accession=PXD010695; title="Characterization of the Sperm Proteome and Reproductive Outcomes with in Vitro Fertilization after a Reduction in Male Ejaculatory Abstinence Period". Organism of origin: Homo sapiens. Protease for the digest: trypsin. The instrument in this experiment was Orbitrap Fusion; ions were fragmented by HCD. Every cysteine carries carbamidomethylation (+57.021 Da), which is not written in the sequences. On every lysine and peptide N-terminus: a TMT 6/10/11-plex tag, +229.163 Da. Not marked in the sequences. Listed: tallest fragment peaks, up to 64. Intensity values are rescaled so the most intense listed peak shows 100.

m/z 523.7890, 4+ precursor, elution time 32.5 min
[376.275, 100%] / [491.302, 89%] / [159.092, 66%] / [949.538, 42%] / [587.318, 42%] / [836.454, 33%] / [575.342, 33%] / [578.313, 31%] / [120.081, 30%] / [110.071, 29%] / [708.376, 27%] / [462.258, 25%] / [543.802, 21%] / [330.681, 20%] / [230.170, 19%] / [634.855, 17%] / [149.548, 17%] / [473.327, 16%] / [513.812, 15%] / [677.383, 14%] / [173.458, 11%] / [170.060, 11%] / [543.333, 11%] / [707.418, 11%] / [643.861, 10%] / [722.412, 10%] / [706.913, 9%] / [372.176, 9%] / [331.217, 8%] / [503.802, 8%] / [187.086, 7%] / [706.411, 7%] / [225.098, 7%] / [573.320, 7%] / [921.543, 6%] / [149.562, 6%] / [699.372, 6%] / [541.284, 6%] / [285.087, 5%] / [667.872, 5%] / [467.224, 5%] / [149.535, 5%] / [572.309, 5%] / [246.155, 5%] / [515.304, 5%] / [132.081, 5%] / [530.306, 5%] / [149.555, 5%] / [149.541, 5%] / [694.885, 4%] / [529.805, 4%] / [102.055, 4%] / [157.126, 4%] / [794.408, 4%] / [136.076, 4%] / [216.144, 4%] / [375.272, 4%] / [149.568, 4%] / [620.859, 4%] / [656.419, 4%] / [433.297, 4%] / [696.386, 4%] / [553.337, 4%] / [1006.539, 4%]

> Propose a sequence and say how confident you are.
1. TMLFNIHSLEWDK, very strong, 99%

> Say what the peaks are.
376.275 = y1, 491.302 = y2, 159.092 = imm(W), 949.538 = b6, 587.318 = b8++, 836.454 = b5, 575.342 = b3, 578.313 = b8-H2O++, 120.081 = imm(F), 110.071 = imm(H), 708.376 = b10++, 462.258 = b2, 543.802 = b7++, 330.681 = y3-NH3++, 230.170 = cleaved tag, 634.855 = b9-H2O++, 677.383 = y3, 643.861 = b9++, 722.412 = b4, 331.217 = b1, 225.098 = int HS, 921.543 = a6, 699.372 = b10-H2O++, 467.224 = int HSLE, 572.309 = y7++, 246.155 = y2++, 102.055 = imm(E), 1006.539 = y6

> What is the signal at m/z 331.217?
The m/z 331.217 peak is b1, meaning the first residue (T), charge 1+.